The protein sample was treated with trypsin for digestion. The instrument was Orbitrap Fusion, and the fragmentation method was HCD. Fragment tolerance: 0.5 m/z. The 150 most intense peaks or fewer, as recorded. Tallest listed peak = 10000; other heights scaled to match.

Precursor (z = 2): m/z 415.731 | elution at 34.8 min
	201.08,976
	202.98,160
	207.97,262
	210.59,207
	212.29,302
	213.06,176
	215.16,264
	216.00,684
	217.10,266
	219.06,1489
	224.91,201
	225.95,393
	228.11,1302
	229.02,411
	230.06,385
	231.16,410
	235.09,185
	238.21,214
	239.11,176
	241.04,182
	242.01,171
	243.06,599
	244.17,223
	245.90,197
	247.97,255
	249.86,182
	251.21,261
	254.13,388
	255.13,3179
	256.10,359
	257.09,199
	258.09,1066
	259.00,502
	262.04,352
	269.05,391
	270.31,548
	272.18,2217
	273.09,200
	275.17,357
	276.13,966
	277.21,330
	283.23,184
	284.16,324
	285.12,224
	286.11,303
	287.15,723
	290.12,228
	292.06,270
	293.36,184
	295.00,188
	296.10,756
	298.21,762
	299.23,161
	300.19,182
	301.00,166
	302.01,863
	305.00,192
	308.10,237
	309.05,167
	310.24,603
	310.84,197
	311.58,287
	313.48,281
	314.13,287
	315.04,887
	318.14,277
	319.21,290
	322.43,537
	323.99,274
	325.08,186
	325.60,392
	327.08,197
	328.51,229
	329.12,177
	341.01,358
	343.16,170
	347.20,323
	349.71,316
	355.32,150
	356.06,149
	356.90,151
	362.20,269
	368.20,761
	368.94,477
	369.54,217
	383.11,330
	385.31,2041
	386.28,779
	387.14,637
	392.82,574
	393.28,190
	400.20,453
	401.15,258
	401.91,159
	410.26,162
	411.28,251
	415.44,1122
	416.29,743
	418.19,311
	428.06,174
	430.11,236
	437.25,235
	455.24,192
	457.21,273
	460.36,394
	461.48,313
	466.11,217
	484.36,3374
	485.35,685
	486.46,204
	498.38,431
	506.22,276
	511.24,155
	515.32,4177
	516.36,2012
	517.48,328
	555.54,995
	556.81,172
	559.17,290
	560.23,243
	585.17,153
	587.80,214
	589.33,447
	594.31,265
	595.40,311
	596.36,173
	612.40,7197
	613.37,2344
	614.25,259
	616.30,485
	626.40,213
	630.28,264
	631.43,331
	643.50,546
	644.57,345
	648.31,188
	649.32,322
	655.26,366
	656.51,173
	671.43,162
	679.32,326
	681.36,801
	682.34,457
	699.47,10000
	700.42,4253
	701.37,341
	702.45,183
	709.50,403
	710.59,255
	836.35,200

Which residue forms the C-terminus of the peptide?
Arginine, R.

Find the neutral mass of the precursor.
That works out to 829.447 Da: (m/z − 1.00728) × 2.

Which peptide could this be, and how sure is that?
MSGAVLPR
Chance of being right: 99%

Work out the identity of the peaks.
b2-H2O (201.08); b2 (219.06); y2-NH3 (255.13); b3-H2O (258.09); y2 (272.18); b3 (276.13); b4 (347.20); y3 (385.31); y4 (484.36); y4 iso1 (485.35); y5 (555.54); y6 (612.40); y6 iso1 (613.37); y7-H2O (681.36); y7 (699.47); y7 iso1 (700.42)